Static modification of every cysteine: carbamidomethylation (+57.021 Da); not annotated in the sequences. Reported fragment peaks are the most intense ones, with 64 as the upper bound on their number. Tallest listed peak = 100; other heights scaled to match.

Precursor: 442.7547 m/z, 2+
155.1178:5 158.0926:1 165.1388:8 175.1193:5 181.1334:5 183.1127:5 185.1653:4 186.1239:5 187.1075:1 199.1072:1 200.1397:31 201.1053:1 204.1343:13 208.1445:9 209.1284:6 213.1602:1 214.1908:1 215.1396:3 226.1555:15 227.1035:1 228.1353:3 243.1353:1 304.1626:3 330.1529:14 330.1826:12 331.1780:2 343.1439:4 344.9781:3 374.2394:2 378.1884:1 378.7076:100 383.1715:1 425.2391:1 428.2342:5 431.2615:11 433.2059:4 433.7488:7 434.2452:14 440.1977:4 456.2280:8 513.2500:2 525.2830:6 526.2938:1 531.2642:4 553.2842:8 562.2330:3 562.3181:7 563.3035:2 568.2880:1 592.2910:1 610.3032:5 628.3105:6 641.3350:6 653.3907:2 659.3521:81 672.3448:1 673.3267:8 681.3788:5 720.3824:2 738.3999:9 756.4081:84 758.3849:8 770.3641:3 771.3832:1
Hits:
#1 KPPMGGIGK, probability 99%
Formula: C39H69N11O10S
Bonds covered: 7 of 8
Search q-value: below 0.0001
Precursor neutral mass: 883.495 Da
Residues the ladder does not order: P3-M4
Ions assigned:
ion	m/z
y2-H2O	186.12
y2-NH3	187.11
y2	204.13
b2-H2O	208.14
b2-NH3	209.13
b2	226.16
int(GGI)	228.14
y7(2+)	330.18
int(PMGG)	343.14
y4	374.24
y8(2+)	378.71
y5	431.26
precursor-H2O(2+)	433.75
precursor-NH3(2+)	434.25
int(PPMGG)	440.20
int(PMGGI)	456.23
int(PMGGIG)	513.25
int(PPMGGI)	553.28
b6	568.29
y7	659.35
b7	681.38
b8-H2O	720.38
b8	738.40
y8	756.41

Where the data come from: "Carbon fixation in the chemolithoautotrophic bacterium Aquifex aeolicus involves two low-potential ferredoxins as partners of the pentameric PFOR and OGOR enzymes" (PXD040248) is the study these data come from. The sample under study is from Aquifex aeolicus. Experimental condition: strain: VF5; material: cells; medium: SME mineral medium with thiosulfate under H2/CO2; time: late exponential phase; extract: total protein extract (5% SDS), S-Trap digestion. Enzyme: trypsin. MS2 spectra: HCD, acquired on Q Exactive.